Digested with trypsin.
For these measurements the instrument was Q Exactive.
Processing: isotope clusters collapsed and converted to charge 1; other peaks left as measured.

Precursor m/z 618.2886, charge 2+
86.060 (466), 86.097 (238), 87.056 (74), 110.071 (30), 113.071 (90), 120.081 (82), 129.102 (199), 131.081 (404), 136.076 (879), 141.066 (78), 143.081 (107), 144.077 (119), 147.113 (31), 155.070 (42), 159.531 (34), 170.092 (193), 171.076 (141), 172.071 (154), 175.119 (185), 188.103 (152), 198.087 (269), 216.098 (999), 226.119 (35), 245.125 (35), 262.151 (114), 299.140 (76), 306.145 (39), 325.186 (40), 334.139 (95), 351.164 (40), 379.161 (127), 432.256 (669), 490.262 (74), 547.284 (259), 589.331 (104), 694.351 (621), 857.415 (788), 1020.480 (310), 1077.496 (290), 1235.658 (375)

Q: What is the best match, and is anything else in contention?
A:
1. (cam)-TGYYFDGISR (0.85)
2. another sequence or form (0.15)

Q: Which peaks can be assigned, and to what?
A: 175.12 [y(1)] | 262.15 [y(2)] | 432.26 [y(4)] | 547.28 [y(5)] | 694.35 [y(6)] | 857.42 [y(7)] | 1020.48 [y(8)] | 1077.50 [y(9)] | 216.10 [b(2)] | 379.16 [b(3)] | 245.13 [y(2)-NH3] | 198.09 [b(2)-H2O] | 131.08 [a(1)] | 188.10 [a(2)] | 351.16 [a(3)] | 86.10 [imm L/I] | 120.08 [imm F] | 136.08 [imm Y]